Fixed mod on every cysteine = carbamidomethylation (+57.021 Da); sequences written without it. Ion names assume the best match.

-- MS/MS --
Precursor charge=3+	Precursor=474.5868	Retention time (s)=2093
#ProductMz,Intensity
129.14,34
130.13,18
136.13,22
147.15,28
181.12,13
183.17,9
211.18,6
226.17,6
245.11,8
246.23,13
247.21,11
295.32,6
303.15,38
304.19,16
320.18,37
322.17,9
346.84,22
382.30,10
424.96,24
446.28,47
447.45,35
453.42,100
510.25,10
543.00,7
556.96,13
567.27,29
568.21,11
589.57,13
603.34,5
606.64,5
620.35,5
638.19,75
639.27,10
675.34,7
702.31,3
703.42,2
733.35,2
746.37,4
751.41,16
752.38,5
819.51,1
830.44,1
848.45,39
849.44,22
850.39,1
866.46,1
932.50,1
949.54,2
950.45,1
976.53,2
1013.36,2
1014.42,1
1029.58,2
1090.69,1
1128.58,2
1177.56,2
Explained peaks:
147.15  y_1 +K
246.23  y_2 +V
567.27  y_5 +SAY
751.41  y_7 +LA
848.45  y_8 +P
424.96  y_8++
976.53  y_9 +K
1090.69  y_10 +N
1177.56  y_11 +S
589.57  y_11++
245.11  b_2 +M[+15.9949]P
446.28  b_4 +SN
129.14  y_1-H2O
620.35  y_6-H2O
136.13  imm(Y)
568.21  y_5 M+1
752.38  y_7 M+1
849.44  y_8 M+1
Ranking: {"M[+15.9949]PSNKPLASAYVK": "95%", "MP[+15.9949]SNKPLASAYVK": "5%"}
Theoretical neutral mass: 1420.7384 Da | Share of listed intensity explained: 39% | Backbone bonds with an ion: 8 of 12 | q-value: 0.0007 | Source protein: Vitellogenin 2 (vtg2, Q1MTC4) | Location: 720-732 | Protein's organism: Danio rerio

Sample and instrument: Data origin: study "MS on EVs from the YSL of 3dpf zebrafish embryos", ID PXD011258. The material is from Danio rerio. Sample details: material: extracellular vesicles. The protease used was trypsin. Peptides were fragmented with HCD and the spectra were recorded on LTQ Orbitrap. Expect fragment mass errors of up to 0.5 m/z.